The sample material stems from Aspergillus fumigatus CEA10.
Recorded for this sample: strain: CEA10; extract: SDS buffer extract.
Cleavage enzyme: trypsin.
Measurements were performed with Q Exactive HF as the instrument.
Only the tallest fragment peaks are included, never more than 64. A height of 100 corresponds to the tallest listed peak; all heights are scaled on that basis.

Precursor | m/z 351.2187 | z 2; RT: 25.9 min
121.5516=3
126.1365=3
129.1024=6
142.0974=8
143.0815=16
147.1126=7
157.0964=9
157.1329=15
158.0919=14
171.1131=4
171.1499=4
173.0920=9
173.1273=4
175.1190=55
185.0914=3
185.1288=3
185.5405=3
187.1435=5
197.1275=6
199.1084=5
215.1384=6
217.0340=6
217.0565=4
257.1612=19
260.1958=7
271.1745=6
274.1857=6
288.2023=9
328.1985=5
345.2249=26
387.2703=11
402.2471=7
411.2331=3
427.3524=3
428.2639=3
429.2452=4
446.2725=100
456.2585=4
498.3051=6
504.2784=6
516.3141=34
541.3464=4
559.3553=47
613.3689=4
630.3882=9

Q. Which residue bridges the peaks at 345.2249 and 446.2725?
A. The difference is 101.0476, which corresponds to threonine (T), residue mass 101.0477.

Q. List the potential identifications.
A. AAITAVR, probability 0.99

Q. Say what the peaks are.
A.
446.2725: y4
175.1190: y1
559.3553: y5
345.2249: y3
257.1612: y2-NH3
143.0815: b2
157.1329: internal-AI-CO
158.0919: y1-NH3
173.0920: internal-TA
630.3882: y6
274.1857: y2
197.1275: internal-IT-H2O
215.1384: internal-IT
271.1745: y5-H2O^2+
187.1435: internal-IT-CO
328.1985: y3-NH3
613.3689: y6-NH3
171.1131: internal-AV
541.3464: y5-H2O
429.2452: y4-NH3
185.1288: internal-AI
428.2639: y4-H2O